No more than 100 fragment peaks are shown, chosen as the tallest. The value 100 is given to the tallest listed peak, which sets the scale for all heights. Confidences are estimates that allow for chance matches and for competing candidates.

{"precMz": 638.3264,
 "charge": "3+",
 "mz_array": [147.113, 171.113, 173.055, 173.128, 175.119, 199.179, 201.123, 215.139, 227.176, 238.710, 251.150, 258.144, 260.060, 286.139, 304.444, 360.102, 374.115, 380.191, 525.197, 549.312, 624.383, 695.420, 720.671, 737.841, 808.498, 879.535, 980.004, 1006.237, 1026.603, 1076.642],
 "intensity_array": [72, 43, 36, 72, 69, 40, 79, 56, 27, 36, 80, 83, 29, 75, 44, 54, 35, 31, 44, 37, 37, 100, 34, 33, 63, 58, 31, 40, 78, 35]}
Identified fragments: 147.113: y1, 173.055: b2, 258.144: a3, 286.139: b3, 360.102: internal-DDE, 624.383: y5, 695.420: y6, 808.498: y7, 879.535: y8, 1026.603: y9
Proposed peptide: DGLLDDEEFALANHLIK, probability 99%
Modifications: none | Molecular formula: C85H133N21O29 | Monoisotopic mass: 1911.9578 Da | Intensity explained: 42% | Backbone bonds with an ion: 8 of 16 | Protein: EH domain-containing protein 1 (EHD1, Q9H4M9) | Precursor neutral mass: 1911.957 Da

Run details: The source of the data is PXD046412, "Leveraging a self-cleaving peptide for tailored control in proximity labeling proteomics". The biological material was derived from Homo sapiens. The sample: material: cells; extract: streptavidin pull-down of biotinylated proteins. Proteins were subjected to digestion with trypsin. The measurements were made on Q Exactive HF. These are deconvoluted peaks, so an ion of higher charge, the precursor included, can appear at its 1+ m/z.